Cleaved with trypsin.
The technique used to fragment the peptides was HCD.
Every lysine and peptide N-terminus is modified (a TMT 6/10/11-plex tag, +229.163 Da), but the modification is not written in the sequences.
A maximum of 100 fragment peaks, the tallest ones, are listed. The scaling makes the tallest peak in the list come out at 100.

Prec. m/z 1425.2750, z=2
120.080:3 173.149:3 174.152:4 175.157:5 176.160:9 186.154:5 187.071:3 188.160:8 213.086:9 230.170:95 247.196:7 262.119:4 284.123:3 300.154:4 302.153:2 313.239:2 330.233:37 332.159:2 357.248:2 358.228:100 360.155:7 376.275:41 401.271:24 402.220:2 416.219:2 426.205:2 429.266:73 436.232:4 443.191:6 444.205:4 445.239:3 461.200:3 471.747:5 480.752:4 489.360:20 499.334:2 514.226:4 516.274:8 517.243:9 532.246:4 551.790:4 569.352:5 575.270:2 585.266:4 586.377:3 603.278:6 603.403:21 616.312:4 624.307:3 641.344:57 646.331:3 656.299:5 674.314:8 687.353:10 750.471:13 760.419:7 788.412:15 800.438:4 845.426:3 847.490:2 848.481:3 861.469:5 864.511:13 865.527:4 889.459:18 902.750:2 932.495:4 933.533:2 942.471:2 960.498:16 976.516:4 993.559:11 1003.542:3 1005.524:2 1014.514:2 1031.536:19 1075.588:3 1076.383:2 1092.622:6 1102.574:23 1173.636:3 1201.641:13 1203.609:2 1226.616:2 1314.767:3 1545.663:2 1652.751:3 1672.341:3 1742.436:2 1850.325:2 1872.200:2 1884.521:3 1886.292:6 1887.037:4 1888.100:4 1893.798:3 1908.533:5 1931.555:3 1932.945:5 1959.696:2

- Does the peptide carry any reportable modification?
  None to report.

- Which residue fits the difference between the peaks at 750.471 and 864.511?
  It works out to 114.040, which fits asparagine (N) (residue mass 114.043).

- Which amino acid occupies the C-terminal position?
  Lysine [K].

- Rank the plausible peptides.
  QAPDFTAAAVLGSGEIVENFNLK
Confidence in the match: strong

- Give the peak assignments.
  376.275 y1, 489.360 y2, 603.403 y3, 750.471 y4, 864.511 y5, 993.559 y6, 1092.622 y7, 358.228 b1, 429.266 b2, 641.344 b4, 788.412 b5, 889.459 b6, 960.498 b7, 1031.536 b8, 1102.574 b9, 1201.641 b10, 586.377 y3-NH3, 847.490 y5-NH3, 1075.588 y7-NH3, 1014.514 b8-NH3, 330.233 a1, 401.271 a2, 760.419 a5, 861.469 a6, 1003.542 a8, 187.071 internal GE, 213.086 internal PD, 262.119 internal NF, 284.123 internal APD, 300.154 internal GEI, 360.155 internal PDF, 461.200 internal PDFT, 603.278 internal PDFTAA, 120.080 Imm-F, 230.170 cleaved tag